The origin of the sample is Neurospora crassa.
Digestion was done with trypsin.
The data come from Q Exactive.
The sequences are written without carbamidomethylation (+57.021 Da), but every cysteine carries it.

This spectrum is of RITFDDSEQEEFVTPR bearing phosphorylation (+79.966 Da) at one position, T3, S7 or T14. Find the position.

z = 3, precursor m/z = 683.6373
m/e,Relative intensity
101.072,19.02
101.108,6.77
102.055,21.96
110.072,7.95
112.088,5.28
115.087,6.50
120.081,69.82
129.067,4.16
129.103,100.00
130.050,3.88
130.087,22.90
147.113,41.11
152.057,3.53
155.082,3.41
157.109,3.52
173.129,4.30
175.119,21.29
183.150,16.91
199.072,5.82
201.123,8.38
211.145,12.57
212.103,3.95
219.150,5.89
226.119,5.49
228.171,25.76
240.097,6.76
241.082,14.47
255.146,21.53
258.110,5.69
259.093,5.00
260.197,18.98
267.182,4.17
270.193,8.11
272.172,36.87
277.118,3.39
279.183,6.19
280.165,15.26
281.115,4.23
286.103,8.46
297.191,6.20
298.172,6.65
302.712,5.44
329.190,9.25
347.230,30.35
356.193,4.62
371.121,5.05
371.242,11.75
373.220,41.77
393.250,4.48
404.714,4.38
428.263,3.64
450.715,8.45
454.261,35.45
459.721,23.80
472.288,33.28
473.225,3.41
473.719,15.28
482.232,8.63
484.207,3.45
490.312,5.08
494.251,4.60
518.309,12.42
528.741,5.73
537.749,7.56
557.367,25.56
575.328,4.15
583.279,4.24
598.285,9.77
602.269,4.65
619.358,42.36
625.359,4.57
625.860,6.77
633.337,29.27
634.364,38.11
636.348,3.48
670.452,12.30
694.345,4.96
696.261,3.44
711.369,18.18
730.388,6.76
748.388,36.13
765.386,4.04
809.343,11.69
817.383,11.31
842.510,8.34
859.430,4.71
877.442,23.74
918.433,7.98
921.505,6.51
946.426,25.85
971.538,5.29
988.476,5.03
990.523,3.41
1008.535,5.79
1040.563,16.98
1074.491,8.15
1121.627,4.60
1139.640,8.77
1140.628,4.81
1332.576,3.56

Site: S7. Peptide: RITFDDS[+79.9663]EQEEFVTPR. There is a fit between b3 at 371.242, b4 at 518.309 and b5 at 633.337 and S7, and none between b3 at 371.242, b4 at 518.309 and b5 at 633.337 and T3. The observation of y3 at 373.220, y4 at 472.288 and y5 at 619.358 is consistent with S7 and inconsistent with T14.

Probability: 0.99
Annotated peaks:
101.072,imm(Q)
102.055,imm(E)
112.088,imm(R-NH3)
120.081,imm(F)
157.109,y1-H2O
175.119,y1
255.146,y2-NH3
270.193,b2
272.172,y2
356.193,y3-NH3
371.242,b3
373.220,y3
472.288,y4
473.719,b8-H3PO4(2+)
490.312,a4
494.251,y8-H2O(2+)
518.309,b4
537.749,b9-H3PO4(2+)
602.269,b10-H3PO4(2+)
619.358,y5
633.337,b5
730.388,y6-H2O
817.383,b7-H3PO4
859.430,y7-H2O
877.442,y7
946.426,b8-H3PO4
988.476,y8-NH3
1074.491,b9-H3PO4
1332.576,b11-H3PO4